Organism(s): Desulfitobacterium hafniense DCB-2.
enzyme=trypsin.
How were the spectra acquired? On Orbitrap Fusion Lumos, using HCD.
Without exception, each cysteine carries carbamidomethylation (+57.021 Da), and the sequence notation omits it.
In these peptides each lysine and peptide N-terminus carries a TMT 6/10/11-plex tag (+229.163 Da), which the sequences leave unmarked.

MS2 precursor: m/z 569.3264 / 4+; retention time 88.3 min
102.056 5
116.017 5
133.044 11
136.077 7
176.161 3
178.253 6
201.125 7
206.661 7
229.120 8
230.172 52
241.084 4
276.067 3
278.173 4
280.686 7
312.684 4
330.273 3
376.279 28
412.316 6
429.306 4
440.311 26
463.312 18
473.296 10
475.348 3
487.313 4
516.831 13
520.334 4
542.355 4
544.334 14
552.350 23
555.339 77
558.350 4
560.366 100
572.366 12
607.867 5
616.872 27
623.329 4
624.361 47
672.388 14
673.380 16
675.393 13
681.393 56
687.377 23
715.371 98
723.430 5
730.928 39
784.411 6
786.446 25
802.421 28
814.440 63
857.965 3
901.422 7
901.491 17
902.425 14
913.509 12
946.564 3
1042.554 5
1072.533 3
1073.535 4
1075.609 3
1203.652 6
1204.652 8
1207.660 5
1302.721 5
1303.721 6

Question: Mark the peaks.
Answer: imm. E = 102.056; imm. C(cam) = 133.044; int(ID-CO) = 201.125; int(ID) = 229.120; whole tag = 230.172; int(DC) = 276.067; y3++ = 280.686; y1 = 376.279; a2 = 412.316; int(AK) = 429.306; b2 = 440.311; y2 = 463.312; int(KD) = 473.296; y5++ = 516.831; y3-H2O = 542.355; int(AKD) = 544.334; y6++ = 552.350; b3 = 555.339; int(EAK) = 558.350; y3 = 560.366; y7-H2O++ = 607.867; y7++ = 616.872; y8-H2O++ = 672.388; int(EAKD) = 673.380; y4 = 675.393; y8++ = 681.393; a4 = 687.377; b4 = 715.371; y9++ = 730.928; a5 = 786.446; b5 = 814.440; b11++ = 857.965; b6 = 913.509; b7 = 1042.554

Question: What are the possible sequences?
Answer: PIDCVVEEAKDPSK
Confidence in the match: firm, 99%
Other possibilities: none found

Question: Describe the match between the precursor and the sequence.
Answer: Referenced to the computed m/z of 569.3209, the error is +9.6 ppm.

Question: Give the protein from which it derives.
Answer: Tryptophanase (tnaA, Q24Q61), residues 144 to 157.

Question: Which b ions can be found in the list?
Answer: b2, b3, b4, b5, b6, b7 and b11.

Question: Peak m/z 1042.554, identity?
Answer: The m/z 1042.554 peak is b7, meaning the first 7 residues (PIDCVVE), charge 1+.